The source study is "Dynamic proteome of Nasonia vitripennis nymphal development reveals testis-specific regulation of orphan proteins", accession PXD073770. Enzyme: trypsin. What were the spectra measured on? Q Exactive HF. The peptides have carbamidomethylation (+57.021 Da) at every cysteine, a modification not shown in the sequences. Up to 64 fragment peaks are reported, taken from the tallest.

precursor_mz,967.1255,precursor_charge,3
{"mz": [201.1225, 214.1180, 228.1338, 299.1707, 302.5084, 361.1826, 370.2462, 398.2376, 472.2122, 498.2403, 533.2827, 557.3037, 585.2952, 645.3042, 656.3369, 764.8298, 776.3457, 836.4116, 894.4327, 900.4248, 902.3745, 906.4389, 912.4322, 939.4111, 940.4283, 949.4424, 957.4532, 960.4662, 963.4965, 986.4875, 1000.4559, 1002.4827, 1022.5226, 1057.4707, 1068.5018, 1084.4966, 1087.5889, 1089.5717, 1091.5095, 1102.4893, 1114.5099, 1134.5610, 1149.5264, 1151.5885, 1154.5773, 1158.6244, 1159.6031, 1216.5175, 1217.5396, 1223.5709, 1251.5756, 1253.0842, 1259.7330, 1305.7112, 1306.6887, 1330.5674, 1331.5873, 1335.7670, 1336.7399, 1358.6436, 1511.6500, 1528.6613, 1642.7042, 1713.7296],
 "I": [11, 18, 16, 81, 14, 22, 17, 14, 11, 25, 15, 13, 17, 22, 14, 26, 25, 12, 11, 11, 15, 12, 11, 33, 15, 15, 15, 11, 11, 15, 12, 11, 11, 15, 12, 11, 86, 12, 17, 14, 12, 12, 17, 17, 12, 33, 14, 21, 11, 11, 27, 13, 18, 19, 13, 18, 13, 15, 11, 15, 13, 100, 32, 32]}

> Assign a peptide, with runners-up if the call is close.
ALNVGFALDEGVANPTNNYYMFHGER, very strong, 99%

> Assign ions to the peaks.
361.18,y3+
498.24,y4+
645.30,y5+
776.35,y6+
939.41,y7+
1102.49,y8+
1216.52,y9+
1330.57,y10+
1528.66,y12+
764.83,y12++
1642.70,y13+
1713.73,y14+
1057.47,y18++
1149.53,y20++
1251.58,y22++
299.17,b3+
398.24,b4+
1511.65,y12-NH3+
585.30,b6-NH3+
656.34,b7-NH3+
370.25,a4+
214.12,int. NV
228.13,int. LN

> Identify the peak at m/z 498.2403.
m/z 498.2403 is assigned as y4+, that is, the last 4 residues (HGER), charge 1+.

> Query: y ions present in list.
y3, y4, y5, y6, y7, y8, y9, y10, y12, y13, y14, y18, y20 and y22.

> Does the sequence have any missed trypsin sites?
There are none.

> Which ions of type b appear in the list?
b3 and b4.